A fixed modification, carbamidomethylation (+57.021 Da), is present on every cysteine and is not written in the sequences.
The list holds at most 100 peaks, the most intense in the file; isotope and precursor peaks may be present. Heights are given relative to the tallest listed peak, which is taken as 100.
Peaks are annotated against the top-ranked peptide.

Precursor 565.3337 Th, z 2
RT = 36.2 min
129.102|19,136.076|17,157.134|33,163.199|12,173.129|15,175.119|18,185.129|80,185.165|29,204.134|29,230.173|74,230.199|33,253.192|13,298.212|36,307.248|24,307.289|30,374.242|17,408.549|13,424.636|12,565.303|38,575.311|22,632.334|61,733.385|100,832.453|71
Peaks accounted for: 129.102 y_1-H2O; 157.134 a_2; 185.129 b_2; 204.134 y_2; 298.212 b_3; 374.242 y_4; 575.311 y_7; 632.334 y_8; 733.385 y_9; 832.453 y_10
Possible identities: {"LAIVTGGGSGIGK": "98%"}
Modifications: none
Share of listed intensity explained: 59%
Precursor neutral mass: 1128.653 Da
Residues the ladder does not order: L1-A2, G7-S9, G10-I11, G12-K13

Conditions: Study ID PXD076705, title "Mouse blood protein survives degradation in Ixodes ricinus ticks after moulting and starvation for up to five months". In terms of species, the sample is from Ixodes ricinus. The study asks whether mouse blood proteins taken up by Ixodes ricinus larvae persist through moulting into nymphs and during later starvation, which is relevant to alpha-Gal sensitisation by ticks. Larvae were fed on mice and moulted into nymphs, and pooled nymphs were analysed at 0, 10 and 20 weeks of starvation. Unfed larvae served as the negative control. Recorded for this sample: material: whole tick protein extract (pooled ticks). Digested with trypsin. Spectra from Q Exactive HF, fragmentation method HCD.